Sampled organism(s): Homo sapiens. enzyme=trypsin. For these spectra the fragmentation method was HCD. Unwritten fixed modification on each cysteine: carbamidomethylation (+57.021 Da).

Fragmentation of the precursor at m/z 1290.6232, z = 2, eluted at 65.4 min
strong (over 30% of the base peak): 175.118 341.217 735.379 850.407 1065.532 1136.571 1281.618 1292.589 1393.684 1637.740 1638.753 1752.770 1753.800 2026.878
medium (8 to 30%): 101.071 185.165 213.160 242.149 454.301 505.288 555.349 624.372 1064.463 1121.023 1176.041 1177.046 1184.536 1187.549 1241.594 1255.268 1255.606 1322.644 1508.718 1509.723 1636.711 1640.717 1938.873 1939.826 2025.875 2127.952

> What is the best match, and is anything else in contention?
VLQLTSWDEDAWASKDTEAMKR, confident, 99%

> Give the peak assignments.
101.071 (Imm-Q); 175.118 (y1); 185.165 (a2); 213.160 (b2); 242.149 (LQ internal); 341.217 (b3); 454.301 (b4); 505.288 (y4); 555.349 (b5); 624.372 (b6-H2O); 735.379 (y6); 850.407 (y7); 1065.532 (y9); 1136.571 (y10); 1176.041 (y20-NH3++); 1184.536 (y20++); 1187.549 (b10); 1281.618 (parent-H2O++); 1322.644 (y11); 1393.684 (y12); 1508.718 (y13); 1509.723 (y13 isotope); 1637.740 (y14); 1638.753 (y14 isotope); 1752.770 (y15); 1938.873 (y16); 2025.875 (y17); 2026.878 (y17 isotope)

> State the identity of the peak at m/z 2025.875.
The peak at m/z 2025.875 comes from y17, that is, the last 17 residues (SWDEDAWASKDTEAMKR), charge 1+.

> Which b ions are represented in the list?
b2, b3, b4, b5 and b10.

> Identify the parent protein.
Vinculin (VCL, P18206), residues 247 to 268.

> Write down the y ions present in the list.
y1, y4, y6, y7, y9, y10, y11, y12, y13, y14, y15, y16, y17 and y20.